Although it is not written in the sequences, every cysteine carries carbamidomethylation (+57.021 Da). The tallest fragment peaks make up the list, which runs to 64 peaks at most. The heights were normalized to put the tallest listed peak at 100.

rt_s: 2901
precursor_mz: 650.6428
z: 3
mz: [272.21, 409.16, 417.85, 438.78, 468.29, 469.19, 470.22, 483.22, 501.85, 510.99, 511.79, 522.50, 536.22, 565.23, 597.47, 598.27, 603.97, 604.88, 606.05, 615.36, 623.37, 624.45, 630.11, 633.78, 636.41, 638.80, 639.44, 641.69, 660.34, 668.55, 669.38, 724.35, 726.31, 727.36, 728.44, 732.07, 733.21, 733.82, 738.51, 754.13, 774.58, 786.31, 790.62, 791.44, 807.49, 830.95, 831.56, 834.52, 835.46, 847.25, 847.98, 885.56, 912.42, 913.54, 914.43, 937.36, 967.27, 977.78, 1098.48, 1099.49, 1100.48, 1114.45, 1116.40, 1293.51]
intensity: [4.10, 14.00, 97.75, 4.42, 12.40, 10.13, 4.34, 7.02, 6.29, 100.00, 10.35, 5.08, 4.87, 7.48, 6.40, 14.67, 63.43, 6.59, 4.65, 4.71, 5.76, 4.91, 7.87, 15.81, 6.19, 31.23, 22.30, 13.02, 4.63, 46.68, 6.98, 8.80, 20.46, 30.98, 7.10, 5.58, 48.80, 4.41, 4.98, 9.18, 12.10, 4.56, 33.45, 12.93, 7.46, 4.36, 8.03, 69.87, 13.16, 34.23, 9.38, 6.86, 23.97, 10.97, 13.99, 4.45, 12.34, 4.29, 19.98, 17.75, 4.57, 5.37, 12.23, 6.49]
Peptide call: QELDEEWWPNTHIPR 99%
Explained intensity: 67%
Cleavages seen: 10 of 14
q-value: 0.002
Protein: linoleate 8R-lipoxygenase (ACA1_097600, L8GJT1)
Residues: 582-596
Termini: one end was not made by the enzyme
Peak assignments: 272.21 is y2+ | 417.85 is y7++ | 468.29 is b4-H2O+ | 501.85 is y8-H2O++ | 510.99 is y8++ | 522.50 is y4+ | 598.27 is b5-NH3+ or b9-H2O++ | 603.97 is y9++ | 615.36 is b5+ | 623.37 is y5+ | 668.55 is y10++ | 726.31 is b6-H2O+ | 727.36 is b6-NH3+ | 728.44 is b6-NH3+ isotope | 733.21 is y11++ | 774.58 is b12-H2O++ | 790.62 is y12++ | 830.95 is b13-H2O++ | 834.52 is y7+ | 835.46 is y7+ isotope | 847.25 is y13++ | 912.42 is b7-H2O+ | 913.54 is b7-H2O+ isotope | 1098.48 is b8-H2O+ | 1116.40 is b8+

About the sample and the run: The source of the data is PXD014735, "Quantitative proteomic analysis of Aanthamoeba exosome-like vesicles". Sample: Acanthamoeba castellanii. Conditions of this sample: strain: ATCC 30010; material: extracellular vesicles from culture supernatant; medium: PYG medium (proteose peptone yeast extract glucose); extract: exosome-like vesicle protein, trypsin digest, desalted. Protease used: trypsin. Spectra were recorded on LTQ Orbitrap using CID fragmentation. Fragments were measured at unit resolution, so match them within 0.5 m/z.